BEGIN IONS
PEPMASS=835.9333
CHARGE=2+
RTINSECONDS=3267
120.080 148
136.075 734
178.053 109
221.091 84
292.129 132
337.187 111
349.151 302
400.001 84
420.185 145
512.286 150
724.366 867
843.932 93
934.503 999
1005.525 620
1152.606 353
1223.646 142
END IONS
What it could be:
* VGYQAFAPLPDAFFK - strong
PTMs: none
Elemental formula: C83H115N17O20
Mass error: +1.0 ppm
Explained intensity: 80%
Observed mass: 1669.852 Da
Residues whose order the peaks leave open: V1-Q4, F6-A7, P8-L9, P10-D11, A12-K15
Identified fragments:
- y8, 934.503
- y6, 724.366
- imm. Y, 136.075
- y10, 1152.606
- GYQ internal, 349.151
- y4, 512.286
- imm. F, 120.080
- GYQA internal, 420.185
- y11, 1223.646
- YQ internal, 292.129
- GY internal, 221.091

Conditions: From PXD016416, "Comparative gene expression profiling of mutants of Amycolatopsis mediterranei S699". Source species: Amycolatopsis mediterranei S699. Experimental condition: material: cells. Enzyme: trypsin. The mass spectrometer was Q Exactive.